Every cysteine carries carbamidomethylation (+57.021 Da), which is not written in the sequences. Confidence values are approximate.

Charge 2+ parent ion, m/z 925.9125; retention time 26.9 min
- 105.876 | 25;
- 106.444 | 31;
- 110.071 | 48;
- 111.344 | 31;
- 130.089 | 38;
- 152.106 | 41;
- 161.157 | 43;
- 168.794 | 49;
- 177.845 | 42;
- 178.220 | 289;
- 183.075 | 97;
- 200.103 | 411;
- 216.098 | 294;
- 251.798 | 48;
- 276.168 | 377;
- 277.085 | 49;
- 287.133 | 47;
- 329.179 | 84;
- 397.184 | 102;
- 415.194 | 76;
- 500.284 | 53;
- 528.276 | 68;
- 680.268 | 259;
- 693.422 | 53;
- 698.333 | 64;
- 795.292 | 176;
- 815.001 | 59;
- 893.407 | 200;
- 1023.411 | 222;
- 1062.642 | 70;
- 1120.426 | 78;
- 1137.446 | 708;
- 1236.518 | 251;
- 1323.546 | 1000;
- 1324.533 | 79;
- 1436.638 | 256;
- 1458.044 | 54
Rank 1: AQSQISVNVEDCEDTR
P(correct): 0.99
Calculated monoisotopic mass: 1849.8112 Da | Share of listed intensity explained: 79% | Backbone bonds with an ion: 10 of 15 | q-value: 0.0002
Labelled peaks:
* 183.075 = b2-NH3
* 200.103 = b2
* 216.098 = internal QS
* 276.168 = y2
* 287.133 = b3
* 329.179 = internal SQI
* 397.184 = b4-H2O
* 415.194 = b4
* 500.284 = a5
* 528.276 = b5
* 680.268 = y5
* 795.292 = y6
* 1023.411 = y8
* 1120.426 = y9-NH3
* 1137.446 = y9
* 1236.518 = y10
* 1323.546 = y11
* 1324.533 = y11 13C
* 1436.638 = y12

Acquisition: Recorded for this sample: run type: standard; material: synthetic tryptic peptide pool. The fragmentation method was HCD, and the measurements were made on Orbitrap Fusion ETD. The sample consists of synthetic peptides.